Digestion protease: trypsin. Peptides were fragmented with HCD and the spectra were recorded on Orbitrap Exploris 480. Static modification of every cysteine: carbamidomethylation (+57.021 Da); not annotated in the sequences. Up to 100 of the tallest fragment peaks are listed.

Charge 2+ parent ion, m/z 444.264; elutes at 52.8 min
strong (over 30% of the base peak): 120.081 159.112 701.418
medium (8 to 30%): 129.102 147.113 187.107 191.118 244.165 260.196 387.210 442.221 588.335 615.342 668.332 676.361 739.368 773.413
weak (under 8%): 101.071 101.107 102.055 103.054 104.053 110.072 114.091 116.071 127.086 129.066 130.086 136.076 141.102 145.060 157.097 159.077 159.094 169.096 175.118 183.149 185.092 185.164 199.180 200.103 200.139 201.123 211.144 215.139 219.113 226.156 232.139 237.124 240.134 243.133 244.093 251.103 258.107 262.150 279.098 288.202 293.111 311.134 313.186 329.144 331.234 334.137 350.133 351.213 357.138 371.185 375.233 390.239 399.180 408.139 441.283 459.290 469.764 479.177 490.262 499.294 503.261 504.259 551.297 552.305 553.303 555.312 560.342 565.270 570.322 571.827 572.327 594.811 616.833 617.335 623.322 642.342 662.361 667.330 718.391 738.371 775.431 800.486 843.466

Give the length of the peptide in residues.
Number of residues: 8.

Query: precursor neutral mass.
886.513 Da, which is the difference m/z − 1.00728 multiplied by 2.

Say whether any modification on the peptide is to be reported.
No, there is none to report.

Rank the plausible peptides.
SVLEQALK
Match confidence: 0.99

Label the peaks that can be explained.
147.113 (y1), 260.196 (y2), 331.234 (y3), 459.290 (y4), 588.335 (y5), 701.418 (y6), 351.213 (y6++), 800.486 (y7), 187.107 (b2), 129.102 (y1-H2O), 130.086 (y1-NH3), 441.283 (y4-H2O), 570.322 (y5-H2O), 169.096 (b2-H2O), 159.112 (a2), 311.134 (int EQA-H2O), 313.186 (int QAL), 329.144 (int EQA), 101.071 (immonium Q), 101.107 (immonium K), 102.055 (immonium E)

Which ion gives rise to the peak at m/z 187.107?
m/z 187.107: b2, the first 2 residues (SV), charge 1+.

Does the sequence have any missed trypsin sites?
There are none.

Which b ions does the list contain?
b2.

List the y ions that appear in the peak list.
y1, y2, y3, y4, y5, y6 and y7.